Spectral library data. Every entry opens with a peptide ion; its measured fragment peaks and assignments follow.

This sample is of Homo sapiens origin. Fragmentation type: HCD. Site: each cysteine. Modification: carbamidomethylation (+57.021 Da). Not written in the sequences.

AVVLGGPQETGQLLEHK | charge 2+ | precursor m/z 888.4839
{110.0711, 0.090} Imm-H;
{129.1014, 0.066} y1-H2O;
{143.1175, 0.189} a2;
{147.1129, 0.089} y1;
{148.4495, 0.058};
{171.1119, 0.572} b2;
{225.1585, 0.133};
{226.1168, 0.126} PQ internal;
{270.1794, 1.000} b3;
{279.8578, 0.087};
{284.1681, 0.361} y2;
{301.5056, 0.083};
{359.0262, 0.099};
{377.1328, 0.141};
{383.2619, 0.084} b4;
{398.2361, 0.178};
{423.2101, 0.085};
{509.9924, 0.100};
{526.2928, 0.141} y4;
{543.2828, 0.124};
{544.7611, 0.081};
{569.3165, 0.108};
{622.8152, 0.113};
{639.3774, 0.114} y5;
{640.3310, 0.470} y11++;
{668.8445, 0.316} y12++;
{697.3554, 0.531} y13++;
{708.8684, 0.163};
{745.8959, 0.119};
{753.8953, 0.419} y14++;
{754.3846, 0.139};
{803.4300, 0.188} y15++;
{824.4516, 0.391} y7;
{925.4996, 0.419} y8;
{1279.6626, 0.580} y11;
{1336.6758, 0.505} y12;
{1393.7053, 0.854} y13;
{1506.7787, 0.364} y14
Reliability: 0.99

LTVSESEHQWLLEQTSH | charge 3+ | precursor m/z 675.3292
{110.0718, 0.261} Imm-H;
{125.1077, 0.138};
{142.1230, 0.610};
{152.1073, 0.286};
{156.0771, 0.612} y1;
{159.0921, 0.102} Imm-W;
{169.1338, 0.133};
{173.1287, 0.137};
{187.1444, 0.901} a2;
{197.1289, 0.531} b2-H2O;
{215.1394, 0.793} b2;
{225.0985, 0.144} y2-H2O;
{228.1347, 0.119};
{243.1096, 0.353} y2;
{251.1762, 0.091};
{296.1973, 0.437} b3-H2O;
{344.1569, 0.314} y3;
{424.2563, 0.335};
{454.2045, 0.159} y4-H2O;
{455.1895, 0.225} y4-NH3;
{472.2159, 0.227} y4;
{537.3415, 0.256};
{544.8293, 0.085};
{545.3210, 0.123};
{553.8344, 0.079};
{583.2478, 0.227} y5-H2O;
{585.2823, 0.127};
{599.2816, 0.076} b10++;
{601.2583, 0.558} y5;
{610.8559, 0.076};
{639.8162, 0.101} y10++;
{650.4312, 0.205};
{658.3945, 0.097};
{658.8839, 0.225};
{667.3983, 0.538};
{669.2841, 0.088};
{698.2717, 0.119};
{714.3427, 0.729} y6;
{747.8536, 0.155} y12++;
{763.5106, 0.124};
{797.3356, 0.142};
{812.3744, 0.113} y13++;
{827.4270, 0.309} y7;
{846.8846, 0.076} y14-H2O++;
{847.3858, 0.133} y14-NH3++;
{855.8908, 0.808} y14++;
{864.5575, 0.104};
{884.3513, 0.083};
{896.4219, 0.106} y15-H2O++;
{896.9199, 0.162} y15-NH3++;
{905.4261, 1.000} y15++;
{955.9504, 0.239} y16++;
{960.9424, 0.084};
{961.4324, 0.091};
{978.5993, 0.159};
{983.4229, 0.081};
{997.4352, 0.091};
{1013.5062, 0.269} y8;
{1096.5099, 0.103};
{1106.6655, 0.082};
{1124.5365, 0.088} y9-NH3;
{1141.5746, 0.080} y9;
{1197.5526, 0.096} b10;
{1209.5939, 0.077}
Reliability: 0.99